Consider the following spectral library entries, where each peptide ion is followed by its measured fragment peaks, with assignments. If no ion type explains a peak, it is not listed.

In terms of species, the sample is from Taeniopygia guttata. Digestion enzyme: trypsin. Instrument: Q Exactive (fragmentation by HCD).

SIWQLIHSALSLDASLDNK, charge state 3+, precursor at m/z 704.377
147.113, 10% y1;
159.091, 58% imm(W);
173.128, 100% a2;
185.128, 6% internal AL;
199.181, 9% internal LI-CO;
201.124, 26% b2;
227.176, 7% internal LI;
229.117, 9% internal LD;
261.156, 26% y2;
315.143, 21% internal WQ;
316.152, 8% internal SLD;
376.182, 12% y3;
387.197, 10% b3;
428.226, 13% internal IWQ;
489.264, 6% y4;
576.300, 15% y5;
647.333, 17% y6;
762.362, 29% y7;
875.443, 10% y8;
962.482, 18% y9;
1018.550, 12% b9-H2O;
1036.558, 11% b9;
1075.559, 6% y10;
1146.600, 7% y11;
1218.657, 9% b11-H2O;
1233.624, 7% y12;
1370.689, 6% y13
Assignment confidence: near certain, 99%

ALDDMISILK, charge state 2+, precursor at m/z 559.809
84.081, 14% imm(K-NH3);
86.097, 100% imm(L/I);
88.040, 3% imm(D);
104.053, 3% imm(M);
129.102, 11% y1-H2O;
130.087, 6% y1-NH3;
147.113, 11% y1;
157.133, 55% a2;
183.112, 1% internal IS-H2O;
185.128, 13% b2;
199.181, 9% internal IL-CO;
201.123, 3% internal IS;
227.175, 7% internal IL;
229.118, 3% internal LD;
260.197, 5% y2;
362.100, 4% internal DDM;
373.281, 1% y3;
460.309, 5% y4;
475.183, 2% internal LDDM;
573.397, 2% y5;
704.436, 1% y6;
819.469, 5% y7;
934.490, 13% y8
Assignment confidence: near certain, 99%